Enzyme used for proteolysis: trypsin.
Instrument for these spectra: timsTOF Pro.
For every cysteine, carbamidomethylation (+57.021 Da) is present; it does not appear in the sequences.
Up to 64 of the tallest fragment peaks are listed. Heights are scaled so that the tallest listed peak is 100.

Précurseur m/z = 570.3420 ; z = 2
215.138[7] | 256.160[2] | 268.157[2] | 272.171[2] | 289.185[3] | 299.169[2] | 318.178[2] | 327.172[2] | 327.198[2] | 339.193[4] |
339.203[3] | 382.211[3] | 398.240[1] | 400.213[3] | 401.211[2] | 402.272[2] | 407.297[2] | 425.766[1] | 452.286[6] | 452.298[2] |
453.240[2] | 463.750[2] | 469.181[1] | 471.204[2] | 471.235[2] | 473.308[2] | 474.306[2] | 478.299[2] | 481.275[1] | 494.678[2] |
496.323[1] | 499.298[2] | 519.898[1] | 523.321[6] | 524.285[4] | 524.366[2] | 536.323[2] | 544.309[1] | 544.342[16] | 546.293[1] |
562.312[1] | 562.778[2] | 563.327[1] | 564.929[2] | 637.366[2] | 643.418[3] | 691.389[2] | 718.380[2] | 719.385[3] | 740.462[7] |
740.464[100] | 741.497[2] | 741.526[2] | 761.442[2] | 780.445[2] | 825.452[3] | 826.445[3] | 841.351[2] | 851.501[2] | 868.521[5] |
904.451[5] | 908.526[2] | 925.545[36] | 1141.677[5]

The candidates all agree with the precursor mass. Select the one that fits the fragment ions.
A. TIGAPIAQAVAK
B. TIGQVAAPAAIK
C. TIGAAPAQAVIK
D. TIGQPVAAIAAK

Candidate D. Count of matched b and y ions: 3 for A, 6 for B, 3 for C and 11 for D.

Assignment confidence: confident, 99%
Explained peaks: b2 (215.138); y3 (289.185); internal IGQ (299.169); internal PVAA (339.203); b4-18 (382.211); b4 (400.213); y4 (402.272); internal PVAAI (452.286); y5 (473.308); internal PVAAIA (523.321); y6 (544.342); y7 (643.418); y8 (740.464); b9 (851.501); y9 (868.521); y10-17 (908.526); y10 (925.545)